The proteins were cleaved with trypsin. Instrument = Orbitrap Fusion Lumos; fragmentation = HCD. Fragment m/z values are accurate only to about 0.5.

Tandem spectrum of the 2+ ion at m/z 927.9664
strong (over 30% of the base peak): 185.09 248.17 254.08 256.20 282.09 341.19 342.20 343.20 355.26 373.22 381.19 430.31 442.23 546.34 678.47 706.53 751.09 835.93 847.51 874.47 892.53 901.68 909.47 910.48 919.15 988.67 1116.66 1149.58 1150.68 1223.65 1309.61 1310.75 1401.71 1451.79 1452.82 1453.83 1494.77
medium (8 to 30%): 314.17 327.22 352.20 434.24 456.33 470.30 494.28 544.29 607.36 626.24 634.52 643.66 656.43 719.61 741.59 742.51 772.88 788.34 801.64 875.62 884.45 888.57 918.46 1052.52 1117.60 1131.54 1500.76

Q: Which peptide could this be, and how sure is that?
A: {"ALAVVDHPDEFDGQLTK": "very high"}

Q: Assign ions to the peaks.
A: 185.09: b2, 248.17: y2, 256.20: b3, 327.22: a4, 355.26: b4, 546.34: y5, 706.53: b7, 751.09: y13++, 835.93: y15++, 892.53: y16++, 918.46: b9, 919.15: parent-H2O++, 1052.52: y9, 1131.54: y10-H2O, 1149.58: y10, 1150.68: y10 isotope, 1309.61: b12, 1310.75: b12 isotope, 1401.71: y12, 1494.77: b14, 1500.76: y13

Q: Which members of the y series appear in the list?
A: y2, y5, y9, y10, y12, y13, y15 and y16.

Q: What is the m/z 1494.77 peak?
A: m/z 1494.77 is assigned as b14, that is, the first 14 residues (ALAVVDHPDEFDGQ), charge 1+.

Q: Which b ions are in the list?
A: b2, b3, b4, b7, b9, b12 and b14.